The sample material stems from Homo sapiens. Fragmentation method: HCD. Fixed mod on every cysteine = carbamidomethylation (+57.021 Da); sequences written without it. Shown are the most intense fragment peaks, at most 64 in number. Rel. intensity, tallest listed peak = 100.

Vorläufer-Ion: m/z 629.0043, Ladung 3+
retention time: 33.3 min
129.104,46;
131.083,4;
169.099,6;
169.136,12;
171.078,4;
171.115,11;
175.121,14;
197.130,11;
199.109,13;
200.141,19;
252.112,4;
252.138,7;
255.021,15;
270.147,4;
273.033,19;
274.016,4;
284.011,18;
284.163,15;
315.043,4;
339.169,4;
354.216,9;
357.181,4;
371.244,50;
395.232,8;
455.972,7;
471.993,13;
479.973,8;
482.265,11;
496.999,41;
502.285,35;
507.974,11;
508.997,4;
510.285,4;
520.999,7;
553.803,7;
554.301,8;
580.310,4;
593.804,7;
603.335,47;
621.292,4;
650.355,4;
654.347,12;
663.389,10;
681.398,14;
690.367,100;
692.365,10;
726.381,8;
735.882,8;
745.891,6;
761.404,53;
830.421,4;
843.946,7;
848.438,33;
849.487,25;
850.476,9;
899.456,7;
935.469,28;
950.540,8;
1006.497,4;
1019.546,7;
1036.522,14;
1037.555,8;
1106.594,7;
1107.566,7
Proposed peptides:
* AKPTPVSPATSSASTMPVR: 0.98
Formula: C80H137N23O27S; Error: +7.2 ppm; Matched intensity: 67%; Bond coverage: 12 of 18; From protein: Tumor necrosis factor receptor superfamily member 8 (TNFRSF8, P28908); Observed mass: 1883.991 Da
Labelled peaks: 169.099 = int PA, 169.136 = int PV-CO, 171.115 = int PT-CO, 175.121 = y1+, 197.130 = int PV, 199.109 = int PT, 200.141 = b2+, 252.138 = int PAT-H2O, 270.147 = int PAT, 284.163 = int PVS, 354.216 = y3-NH3+, 357.181 = int SPAT, 371.244 = y3+, 395.232 = int PTPV, 482.265 = int PTPVS, 502.285 = y4+, 510.285 = b11-H2O++, 553.803 = b12-H2O++, 554.301 = b12-H2O++ iso1, 593.804 = y12-H2O++, 603.335 = y5+, 663.389 = b7-H2O+, 681.398 = b7+, 690.367 = y6+, 692.365 = b15++, 761.404 = y7+, 830.421 = y8-H2O+, 848.438 = y8+, 849.487 = b9+, 935.469 = y9+, 950.540 = b10+, 1036.522 = y10+, 1106.594 = b12-H2O+, 1107.566 = y11+